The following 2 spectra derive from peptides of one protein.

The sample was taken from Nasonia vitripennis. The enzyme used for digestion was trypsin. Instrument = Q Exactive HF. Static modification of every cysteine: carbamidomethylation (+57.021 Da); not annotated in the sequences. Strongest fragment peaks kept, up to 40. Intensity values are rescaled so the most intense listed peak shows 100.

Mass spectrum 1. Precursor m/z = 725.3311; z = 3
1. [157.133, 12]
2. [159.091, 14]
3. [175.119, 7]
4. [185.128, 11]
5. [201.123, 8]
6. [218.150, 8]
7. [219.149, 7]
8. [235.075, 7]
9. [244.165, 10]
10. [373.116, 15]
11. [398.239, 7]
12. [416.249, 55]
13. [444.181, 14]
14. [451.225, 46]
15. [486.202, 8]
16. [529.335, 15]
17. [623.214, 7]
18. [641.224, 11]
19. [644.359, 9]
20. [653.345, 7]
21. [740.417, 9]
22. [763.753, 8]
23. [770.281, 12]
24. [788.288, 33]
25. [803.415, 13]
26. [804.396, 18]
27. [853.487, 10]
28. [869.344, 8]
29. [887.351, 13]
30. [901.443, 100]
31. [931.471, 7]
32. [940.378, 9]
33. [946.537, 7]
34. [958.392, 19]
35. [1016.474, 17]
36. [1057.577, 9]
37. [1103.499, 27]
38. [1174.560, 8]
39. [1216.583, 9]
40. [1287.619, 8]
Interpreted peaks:
m/z 901.44: y8
m/z 416.25: y4
m/z 451.23: y8++
m/z 788.29: b7
m/z 1103.50: y10
m/z 958.39: b9
m/z 804.40: y7
m/z 1016.47: y9
m/z 529.34: y5
m/z 373.12: int DPC
m/z 887.35: b8
m/z 157.13: int AL-CO
m/z 770.28: b7-H2O
m/z 641.22: b6
m/z 185.13: int AL
m/z 644.36: y6
m/z 940.38: b9-H2O
m/z 1216.58: y11
m/z 201.12: y2-NH3
m/z 1287.62: y12
m/z 486.20: int PCDL
m/z 218.15: y2
m/z 869.34: b8-H2O
m/z 398.24: y4-H2O
m/z 623.21: b6-H2O
m/z 235.08: b2
Best candidate: M(+15.99)SSFGDFVALSDPCDLPTAK (0.99)

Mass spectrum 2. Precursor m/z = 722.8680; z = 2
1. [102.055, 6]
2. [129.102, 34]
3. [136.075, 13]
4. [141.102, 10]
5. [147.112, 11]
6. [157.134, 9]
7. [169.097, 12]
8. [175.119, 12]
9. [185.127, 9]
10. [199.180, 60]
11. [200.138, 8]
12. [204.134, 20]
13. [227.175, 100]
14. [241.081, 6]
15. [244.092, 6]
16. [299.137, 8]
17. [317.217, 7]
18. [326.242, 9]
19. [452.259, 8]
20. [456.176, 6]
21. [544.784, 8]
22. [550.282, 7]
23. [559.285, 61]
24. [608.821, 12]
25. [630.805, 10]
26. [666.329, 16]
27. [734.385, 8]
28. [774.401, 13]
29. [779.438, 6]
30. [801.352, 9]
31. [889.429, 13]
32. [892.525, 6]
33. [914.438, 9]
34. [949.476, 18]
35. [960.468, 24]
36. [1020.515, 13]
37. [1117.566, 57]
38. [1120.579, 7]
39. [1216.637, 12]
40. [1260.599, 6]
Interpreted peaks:
m/z 960.47: y7
m/z 666.33: y11++
m/z 889.43: y6
m/z 774.40: y5
m/z 175.12: y1
m/z 630.81: y10++
m/z 157.13: a2
m/z 185.13: b2
m/z 544.78: y8++
m/z 1260.60: y10
Best candidate: LAGDKADNWWLR (0.99)
Probable co-eluting peptide: LIVPASQCGSLIGK [z=2] - y1 147.11, y2 204.13, b2 227.18, y3 317.22, b3 326.24, y7 734.39, y9 949.48, y10 1020.52, y11 1117.57, y12 1216.64

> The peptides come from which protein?
Bifunctional purine biosynthesis protein ATIC (100116524, A0A7M7IVY6).

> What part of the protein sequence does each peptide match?
MSSFGDFVALSDPCDLPTAK (313-332), LAGDKADNWWLR (458-469).

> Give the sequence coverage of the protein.
The protein has 593 residues and they cover 32 of them (5%).